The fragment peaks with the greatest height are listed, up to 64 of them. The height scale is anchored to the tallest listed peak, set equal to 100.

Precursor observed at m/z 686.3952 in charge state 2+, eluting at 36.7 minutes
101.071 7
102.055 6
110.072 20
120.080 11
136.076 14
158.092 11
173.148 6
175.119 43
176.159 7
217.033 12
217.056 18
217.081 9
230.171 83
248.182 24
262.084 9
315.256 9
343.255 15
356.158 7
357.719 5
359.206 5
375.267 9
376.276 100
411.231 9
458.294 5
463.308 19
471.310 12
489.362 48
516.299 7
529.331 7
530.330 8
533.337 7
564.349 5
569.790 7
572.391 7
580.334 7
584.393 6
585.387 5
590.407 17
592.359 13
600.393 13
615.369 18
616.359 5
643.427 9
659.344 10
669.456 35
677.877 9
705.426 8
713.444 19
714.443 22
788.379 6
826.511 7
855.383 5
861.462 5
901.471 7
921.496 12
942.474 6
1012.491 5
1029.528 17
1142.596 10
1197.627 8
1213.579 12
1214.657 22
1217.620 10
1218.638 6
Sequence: [TMT6plex]-LQLELNQER
ID confidence: confident, 99%
Also possible: nothing close
Modified residues: a TMT 6/10/11-plex tag on the N-terminus
Monoisotopic mass: 1370.7721 Da
Precursor mass error: +2.8 ppm
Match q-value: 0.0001
From protein: Rho-associated protein kinase 1 (Rock1, Q63644)
Residues whose order the peaks leave open: N6-E8
Identified fragments: 101.07 -> immonium Q, 102.06 -> immonium E, 158.09 -> y1-NH3, 175.12 -> y1, 230.17 -> intact tag, 315.26 -> a1, 343.26 -> b1, 471.31 -> b2, 584.39 -> b3, 659.34 -> y5, 677.88 -> p-NH3++, 713.44 -> b4, 788.38 -> y6, 826.51 -> b5, 901.47 -> y7, 1012.49 -> y8-NH3, 1029.53 -> y8

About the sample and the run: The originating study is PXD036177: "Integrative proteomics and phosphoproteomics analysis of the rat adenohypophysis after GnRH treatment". Sample organism: Rattus norvegicus. Recorded for this sample: material: adenohypophysis; multiplexed conditions: negative control and GnRH (gonadorelin) treated. The proteins underwent trypsin digestion. Instrument and fragmentation method: Q Exactive HF, HCD.